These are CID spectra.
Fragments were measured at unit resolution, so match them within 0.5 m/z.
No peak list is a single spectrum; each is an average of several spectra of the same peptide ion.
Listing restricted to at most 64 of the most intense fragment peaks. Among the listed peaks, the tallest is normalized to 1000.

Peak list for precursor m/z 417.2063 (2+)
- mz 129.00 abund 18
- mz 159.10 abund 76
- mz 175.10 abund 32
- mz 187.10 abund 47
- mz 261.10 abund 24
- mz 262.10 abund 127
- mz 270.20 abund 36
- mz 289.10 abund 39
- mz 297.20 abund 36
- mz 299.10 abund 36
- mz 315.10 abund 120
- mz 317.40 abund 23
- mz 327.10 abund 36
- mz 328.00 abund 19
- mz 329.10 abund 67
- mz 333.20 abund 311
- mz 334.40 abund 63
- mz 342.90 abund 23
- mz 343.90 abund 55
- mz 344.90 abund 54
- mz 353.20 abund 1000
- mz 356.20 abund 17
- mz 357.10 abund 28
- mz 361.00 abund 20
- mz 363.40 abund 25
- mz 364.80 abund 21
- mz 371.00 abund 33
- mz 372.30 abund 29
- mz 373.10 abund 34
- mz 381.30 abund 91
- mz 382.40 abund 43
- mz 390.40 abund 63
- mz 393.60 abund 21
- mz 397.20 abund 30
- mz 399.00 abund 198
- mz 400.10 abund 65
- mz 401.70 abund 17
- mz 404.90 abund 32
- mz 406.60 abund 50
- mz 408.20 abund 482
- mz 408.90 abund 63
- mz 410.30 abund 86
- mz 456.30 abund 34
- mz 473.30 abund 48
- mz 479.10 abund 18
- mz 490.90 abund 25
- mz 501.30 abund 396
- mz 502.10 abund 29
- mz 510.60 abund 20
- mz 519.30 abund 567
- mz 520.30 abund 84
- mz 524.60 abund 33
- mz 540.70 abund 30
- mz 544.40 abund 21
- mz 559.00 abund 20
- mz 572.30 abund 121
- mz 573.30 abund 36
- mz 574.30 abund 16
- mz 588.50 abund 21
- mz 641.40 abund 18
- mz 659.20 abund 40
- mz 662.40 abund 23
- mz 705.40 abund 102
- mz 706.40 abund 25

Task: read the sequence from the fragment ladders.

With a charge of 2+, the precursor at m/z 417.2063 amounts to 832.398 Da as a neutral molecule.

y series from the C-terminal end, starting value H2O + H+ (19.018):
y1 175.10: +156.08 = R
y2 262.10: +87.00 = S
y3 333.20: +71.10 = A
y4 519.30: +186.10 = W
y5 705.40: +186.10 = W
Step from the final y ion to the whole peptide (MH+): 128.01 = a gap that may be K/Q, or A + G (this step gives no order)

Here is the b series, read from the N-terminus and starting from a proton (1.007):
b ion 315.10: +314.09 = a gap that may be K/Q + W (this step gives no order)
b ion 501.30: +186.20 = W
b ion 572.30: +71.00 = A
From the final b ion to the full peptide (MH+, water subtracted): 243.09 = a gap that may be D + K/Q, or E + N, or G + W, or R + S (this step gives no order)

Combined: <gap 128.01>WWASR. These steps give only the mass of each gap.

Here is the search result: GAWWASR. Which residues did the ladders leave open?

128.01: GA, 128.059 by calculation
Total: 832.398 Da calculated, 832.398 Da from the precursor.

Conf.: very strong, 98%
Matched peaks: y1 = 175.10, y2 = 262.10, y3 = 333.20, y4 = 519.30, y5 = 705.40, y5(2+) = 353.20, b3 = 315.10, b4 = 501.30, b5 = 572.30, b3-18 = 297.20, b6-18 = 641.40, a4 = 473.30, precursor-18(2+) = 408.20, immonium W = 159.10, b4+i = 502.10, y4+i = 520.30, b5+i = 573.30, y5+i = 706.40